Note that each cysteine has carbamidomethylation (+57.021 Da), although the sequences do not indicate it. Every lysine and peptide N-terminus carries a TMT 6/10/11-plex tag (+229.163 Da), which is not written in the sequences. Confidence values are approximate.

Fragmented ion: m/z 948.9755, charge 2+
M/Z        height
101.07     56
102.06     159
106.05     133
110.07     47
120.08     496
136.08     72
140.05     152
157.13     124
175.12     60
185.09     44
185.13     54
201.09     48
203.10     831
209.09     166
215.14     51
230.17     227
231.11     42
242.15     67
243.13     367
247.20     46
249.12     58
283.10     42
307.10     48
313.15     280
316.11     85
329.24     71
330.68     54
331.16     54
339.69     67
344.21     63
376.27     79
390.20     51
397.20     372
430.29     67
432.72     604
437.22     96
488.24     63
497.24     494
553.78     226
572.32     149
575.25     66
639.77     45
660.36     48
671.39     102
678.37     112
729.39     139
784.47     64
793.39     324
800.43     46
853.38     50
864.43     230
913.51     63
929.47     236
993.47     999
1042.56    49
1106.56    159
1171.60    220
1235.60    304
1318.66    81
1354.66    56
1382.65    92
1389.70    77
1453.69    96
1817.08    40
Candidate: VTTM(ox)DAELEFAIQPS [almost certain]
Chemical formula: C80[13C]4H134N17[15N]O29S
Monoisotopic mass: 1895.9389 Da
Mass error: -1.3 ppm
Share of listed intensity explained: 64%
Backbone bonds with an ion: 13 of 14
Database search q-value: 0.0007
Protein match: FERM domain-containing protein (NEMVEDRAFT_v1g247943, A7SXF9)
Protein positions: 9-23
Species: Nematostella vectensis
Measured neutral mass: 1895.936 Da
Residues whose order the peaks leave open: T3-M4
Peak assignments: imm. Q at 101.07, imm. E at 102.06, y1 at 106.05, imm. F at 120.08, AI-CO internal at 157.13, y2-H2O at 185.09, AI internal at 185.13, AE internal at 201.09, y2 at 203.10, EL-CO internal at 215.14, cleaved tag at 230.17, IQ internal at 242.15, EL internal at 243.13, y3-H2O at 313.15, DAE internal at 316.11, b1 at 329.24, y3 at 331.16, LEF internal at 390.20, b2 at 430.29, b4-H2O at 660.36, b4 at 678.37, b5-CH4SO at 729.39, b5 at 793.39, b6-CH4SO at 800.43, b6 at 864.43, b7-CH4SO at 929.47, b7 at 993.47, b8-CH4SO at 1042.56, b8 at 1106.56, b9-CH4SO at 1171.60, b9 at 1235.60, b10 at 1382.65, b11-CH4SO at 1389.70, b11 at 1453.69

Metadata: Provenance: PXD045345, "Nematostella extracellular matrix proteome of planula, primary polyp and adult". The sample derives from Nematostella vectensis. Sample details: material: decellularized mesoglea (extracellular matrix). Proteolysis: trypsin. The data come from Q Exactive.